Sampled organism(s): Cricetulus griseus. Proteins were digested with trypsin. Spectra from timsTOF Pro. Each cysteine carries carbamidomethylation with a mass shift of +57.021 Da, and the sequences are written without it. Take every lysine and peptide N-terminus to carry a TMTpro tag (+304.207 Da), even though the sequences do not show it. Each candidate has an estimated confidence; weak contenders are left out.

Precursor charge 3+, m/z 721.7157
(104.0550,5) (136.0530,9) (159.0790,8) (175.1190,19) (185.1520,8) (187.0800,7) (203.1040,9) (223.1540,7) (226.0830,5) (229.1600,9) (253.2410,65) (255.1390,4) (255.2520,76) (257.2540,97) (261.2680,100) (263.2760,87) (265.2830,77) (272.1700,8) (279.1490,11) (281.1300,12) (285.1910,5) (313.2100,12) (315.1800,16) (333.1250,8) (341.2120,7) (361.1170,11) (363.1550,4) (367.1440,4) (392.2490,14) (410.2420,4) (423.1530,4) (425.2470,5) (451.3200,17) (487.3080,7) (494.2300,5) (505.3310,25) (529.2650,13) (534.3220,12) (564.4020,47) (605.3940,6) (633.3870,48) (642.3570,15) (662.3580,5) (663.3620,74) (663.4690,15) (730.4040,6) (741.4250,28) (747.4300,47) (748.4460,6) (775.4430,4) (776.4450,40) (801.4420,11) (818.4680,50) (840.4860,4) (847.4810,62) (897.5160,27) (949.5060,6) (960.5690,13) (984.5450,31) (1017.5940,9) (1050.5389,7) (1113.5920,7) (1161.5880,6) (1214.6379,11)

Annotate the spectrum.
| m/z | ion |
|---|---|
| 175.1190 | y_1 |
| 272.1700 | y_2 |
| 529.2650 | y_4 |
| 642.3570 | y_5 |
| 741.4250 | y_6 |
| 840.4860 | y_7 |
| 897.5160 | y_8 |
| 984.5450 | y_9 |
| 1113.5920 | y_10 |
| 1214.6379 | y_11 |
| 392.2490 | b_1 |
| 505.3310 | b_2 |
| 633.3870 | b_3 |
| 747.4300 | b_4 |
| 818.4680 | b_5 |
| 949.5060 | b_6 |
| 730.4040 | b_4-NH3 |
| 801.4420 | b_5-NH3 |
| 1161.5880 | b_8-H2O |
| 605.3940 | a_3 |
| 104.0550 | imm(M) |

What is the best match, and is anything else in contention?
- SLQNAMTESGVVLQEPR, probability 0.99

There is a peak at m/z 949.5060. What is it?
At m/z 949.5060 the ion is b_6, which denotes the first 6 residues (SLQNAM), charge 1+.

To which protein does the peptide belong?
Large ribosomal subunit protein uL18m (Mrpl18, A0A8C2LUA0), residues 160 to 176.

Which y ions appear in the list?
y1, y2, y4, y5, y6, y7, y8, y9, y10 and y11.